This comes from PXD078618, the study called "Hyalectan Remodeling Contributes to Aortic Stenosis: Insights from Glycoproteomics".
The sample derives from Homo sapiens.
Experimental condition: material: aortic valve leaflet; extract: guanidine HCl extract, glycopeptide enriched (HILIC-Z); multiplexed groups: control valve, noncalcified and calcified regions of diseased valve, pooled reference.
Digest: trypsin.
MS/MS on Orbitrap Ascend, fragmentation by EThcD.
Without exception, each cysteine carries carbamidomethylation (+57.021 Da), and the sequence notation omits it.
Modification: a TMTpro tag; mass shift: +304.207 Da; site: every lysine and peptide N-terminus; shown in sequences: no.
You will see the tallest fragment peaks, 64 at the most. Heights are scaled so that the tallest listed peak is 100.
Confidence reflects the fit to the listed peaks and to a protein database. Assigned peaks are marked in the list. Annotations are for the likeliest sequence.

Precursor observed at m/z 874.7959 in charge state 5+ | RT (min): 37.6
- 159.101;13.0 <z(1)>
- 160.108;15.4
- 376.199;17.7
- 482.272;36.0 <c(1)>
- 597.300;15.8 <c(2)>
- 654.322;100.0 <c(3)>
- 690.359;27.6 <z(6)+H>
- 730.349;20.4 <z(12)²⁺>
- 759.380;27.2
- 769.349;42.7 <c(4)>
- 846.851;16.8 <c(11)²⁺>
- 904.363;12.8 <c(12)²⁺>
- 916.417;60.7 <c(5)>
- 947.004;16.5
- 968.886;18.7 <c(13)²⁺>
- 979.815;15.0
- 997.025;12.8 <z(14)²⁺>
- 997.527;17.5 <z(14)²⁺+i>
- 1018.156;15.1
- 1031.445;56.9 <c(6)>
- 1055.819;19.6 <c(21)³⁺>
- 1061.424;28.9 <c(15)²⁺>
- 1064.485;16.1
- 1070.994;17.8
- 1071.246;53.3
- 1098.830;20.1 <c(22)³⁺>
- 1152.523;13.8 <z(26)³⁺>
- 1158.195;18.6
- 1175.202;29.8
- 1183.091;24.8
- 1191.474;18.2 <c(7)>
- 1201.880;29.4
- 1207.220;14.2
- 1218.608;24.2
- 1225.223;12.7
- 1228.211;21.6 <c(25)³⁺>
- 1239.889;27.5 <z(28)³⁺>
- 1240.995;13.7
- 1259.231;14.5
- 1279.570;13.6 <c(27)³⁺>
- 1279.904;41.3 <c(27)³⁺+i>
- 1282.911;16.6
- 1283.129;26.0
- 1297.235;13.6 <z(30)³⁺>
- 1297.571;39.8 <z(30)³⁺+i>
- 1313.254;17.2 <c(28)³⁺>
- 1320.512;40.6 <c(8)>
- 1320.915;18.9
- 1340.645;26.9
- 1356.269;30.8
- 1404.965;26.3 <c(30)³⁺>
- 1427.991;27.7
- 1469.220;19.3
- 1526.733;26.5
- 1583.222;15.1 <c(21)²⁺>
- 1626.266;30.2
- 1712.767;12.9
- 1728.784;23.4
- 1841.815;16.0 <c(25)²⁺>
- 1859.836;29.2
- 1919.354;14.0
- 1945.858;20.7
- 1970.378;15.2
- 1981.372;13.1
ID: CDGDFDCEDRTDEANCPTKRPEEVCGPTQFR
Posterior probability: 0.95
Modifications: only the fixed ones
Elemental formula: C166[13C]14H279N49[15N]4O65S4
Precursor error: +1.0 ppm
Backbone bonds with an ion: 20 of 30
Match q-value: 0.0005
Observed mass: 4368.943 Da
Residues the ladder does not order: D9-T11, A14-N15, C16-P17, T18-K19, R20-P21, E23-C25, G26-P27, Q29-F30